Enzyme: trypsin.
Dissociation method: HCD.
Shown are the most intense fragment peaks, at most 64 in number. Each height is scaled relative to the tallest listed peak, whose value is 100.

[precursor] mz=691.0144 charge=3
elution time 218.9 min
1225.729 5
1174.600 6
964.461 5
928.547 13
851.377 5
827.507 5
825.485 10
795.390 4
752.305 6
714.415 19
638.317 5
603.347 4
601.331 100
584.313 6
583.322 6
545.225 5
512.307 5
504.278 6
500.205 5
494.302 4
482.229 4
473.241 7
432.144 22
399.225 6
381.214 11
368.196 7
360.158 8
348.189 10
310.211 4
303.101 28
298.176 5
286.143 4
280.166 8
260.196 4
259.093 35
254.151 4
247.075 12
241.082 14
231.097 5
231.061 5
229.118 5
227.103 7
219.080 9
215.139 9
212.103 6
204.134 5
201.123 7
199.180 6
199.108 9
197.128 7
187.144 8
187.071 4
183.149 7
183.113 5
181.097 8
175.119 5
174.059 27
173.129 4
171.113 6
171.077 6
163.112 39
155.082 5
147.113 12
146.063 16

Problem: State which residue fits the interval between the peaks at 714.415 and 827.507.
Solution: With a residue mass of 113.084, leucine or isoleucine (L/I) matches the gap of 113.092.

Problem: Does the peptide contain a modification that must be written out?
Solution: Yes, this peptide carries acetylation on the N-terminus.

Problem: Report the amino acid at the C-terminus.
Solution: Residue: lysine (K).

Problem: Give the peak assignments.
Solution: 147.113 is y_1 +K, 348.189 is y_3 +NS, 504.278 is y_5 +GV, 601.331 is y_6 +P, 714.415 is y_7 +I, 827.507 is y_8 +L, 928.547 is y_9 +T, 174.059 is b_1 +[Acetyl]-M, 303.101 is b_2 +E, 432.144 is b_3 +E, 545.225 is b_4 +L, 583.322 is y_6-H2O, 146.063 is a_1, 155.082 is internal-PG, 171.113 is internal-PT-CO, 173.129 is internal-TV-CO, 181.097 is internal-PT-H2O, 183.113 is internal-TV-H2O, 187.071 is internal-GE, 187.144 is internal-TL-CO, 197.128 is internal-TL-H2O, 199.108 is internal-PT, 201.123 is internal-TV, 215.139 is internal-TL, 227.103 is internal-EP, 229.118 is internal-LD, 231.097 is internal-EE-CO, 241.082 is internal-EE-H2O, 254.151 is internal-PGV, 259.093 is internal-EE, 280.166 is internal-PTV-H2O, 298.176 is internal-PTV, 368.196 is internal-PGVN, 399.225 is internal-PTVT, 512.307 is internal-PTVTL

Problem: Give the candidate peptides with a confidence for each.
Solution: [Acetyl]-MEELDGEPTVTLIPGVNSK 99%